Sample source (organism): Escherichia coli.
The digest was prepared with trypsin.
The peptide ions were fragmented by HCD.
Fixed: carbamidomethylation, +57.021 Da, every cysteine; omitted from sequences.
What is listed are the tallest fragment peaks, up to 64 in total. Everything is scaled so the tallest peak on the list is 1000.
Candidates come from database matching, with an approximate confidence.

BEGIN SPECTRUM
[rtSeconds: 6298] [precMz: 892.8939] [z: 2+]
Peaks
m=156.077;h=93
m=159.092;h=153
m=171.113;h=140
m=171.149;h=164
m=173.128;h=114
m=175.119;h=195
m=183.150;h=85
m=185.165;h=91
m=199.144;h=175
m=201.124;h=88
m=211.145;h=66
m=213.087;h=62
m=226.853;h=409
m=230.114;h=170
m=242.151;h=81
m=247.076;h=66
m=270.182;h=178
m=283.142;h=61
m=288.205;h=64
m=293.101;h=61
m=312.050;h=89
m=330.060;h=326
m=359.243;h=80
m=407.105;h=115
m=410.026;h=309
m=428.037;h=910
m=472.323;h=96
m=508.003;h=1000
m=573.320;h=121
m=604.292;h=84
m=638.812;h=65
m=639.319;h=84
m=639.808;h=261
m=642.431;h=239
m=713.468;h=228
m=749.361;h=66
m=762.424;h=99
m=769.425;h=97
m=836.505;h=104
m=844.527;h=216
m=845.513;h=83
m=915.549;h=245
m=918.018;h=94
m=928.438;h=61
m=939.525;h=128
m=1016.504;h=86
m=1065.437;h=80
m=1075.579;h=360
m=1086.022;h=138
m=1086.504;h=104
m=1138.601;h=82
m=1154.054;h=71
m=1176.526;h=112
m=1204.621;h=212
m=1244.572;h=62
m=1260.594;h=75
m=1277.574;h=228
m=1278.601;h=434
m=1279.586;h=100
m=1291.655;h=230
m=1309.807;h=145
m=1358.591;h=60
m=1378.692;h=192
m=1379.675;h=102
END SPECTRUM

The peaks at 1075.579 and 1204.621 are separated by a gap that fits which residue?
Observed difference: 129.042. Matching residue: glutamate (E). Residue mass: 129.043.

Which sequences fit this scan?
MDCSSECAMAGLLALR
Conf.: 99%

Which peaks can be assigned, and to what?
* 175.12 = y(1)
* 242.15 = int AGL
* 247.08 = b(2)
* 288.21 = y(2)
* 359.24 = y(3)
* 407.11 = b(3)
* 472.32 = y(4)
* 642.43 = y(6)
* 713.47 = y(7)
* 915.55 = y(9)
* 1075.58 = y(10)
* 1204.62 = y(11)
* 1291.66 = y(12)
* 1378.69 = y(13)

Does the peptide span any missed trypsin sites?
No.

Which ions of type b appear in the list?
b2 and b3.

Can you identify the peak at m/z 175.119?
The peak at m/z 175.119 is the ion y(1), which here means the last residue (R), charge 1+.